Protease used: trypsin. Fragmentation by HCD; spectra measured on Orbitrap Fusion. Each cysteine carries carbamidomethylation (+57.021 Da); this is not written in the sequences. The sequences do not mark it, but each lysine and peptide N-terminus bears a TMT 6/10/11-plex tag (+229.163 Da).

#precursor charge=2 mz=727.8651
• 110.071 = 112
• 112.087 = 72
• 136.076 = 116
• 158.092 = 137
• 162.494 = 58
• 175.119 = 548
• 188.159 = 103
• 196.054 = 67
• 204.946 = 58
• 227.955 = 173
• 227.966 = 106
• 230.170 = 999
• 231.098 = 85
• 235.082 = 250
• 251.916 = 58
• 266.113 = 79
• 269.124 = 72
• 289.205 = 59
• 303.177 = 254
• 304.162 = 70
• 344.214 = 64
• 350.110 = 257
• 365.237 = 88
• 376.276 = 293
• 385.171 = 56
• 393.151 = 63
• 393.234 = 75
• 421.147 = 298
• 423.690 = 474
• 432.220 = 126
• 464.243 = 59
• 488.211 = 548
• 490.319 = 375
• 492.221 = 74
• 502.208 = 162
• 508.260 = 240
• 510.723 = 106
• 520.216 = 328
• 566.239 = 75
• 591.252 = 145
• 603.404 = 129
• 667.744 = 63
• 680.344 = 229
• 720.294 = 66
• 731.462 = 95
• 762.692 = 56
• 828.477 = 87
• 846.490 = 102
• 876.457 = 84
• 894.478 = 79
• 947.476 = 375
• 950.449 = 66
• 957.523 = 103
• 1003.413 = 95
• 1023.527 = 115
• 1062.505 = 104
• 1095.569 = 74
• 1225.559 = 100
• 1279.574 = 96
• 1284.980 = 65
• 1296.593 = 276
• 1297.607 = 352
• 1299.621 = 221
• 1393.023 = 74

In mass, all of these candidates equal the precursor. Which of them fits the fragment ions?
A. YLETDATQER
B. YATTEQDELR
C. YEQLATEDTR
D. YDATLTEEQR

Answer: D
Ion matches (b and y): 6 for A, 3 for B, 3 for C and 10 for D.

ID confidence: 90%
Labelled peaks:
230.170: intact tag
175.119: y1+
947.476: y8+
303.177: y2+
508.260: b2+
680.344: b4+
158.092: y1-NH3+
432.220: y3+
136.076: imm Y
1023.527: b7+
1062.505: y9+
365.237: a1+
894.478: b6+
393.234: b1+
112.087: imm R-NH3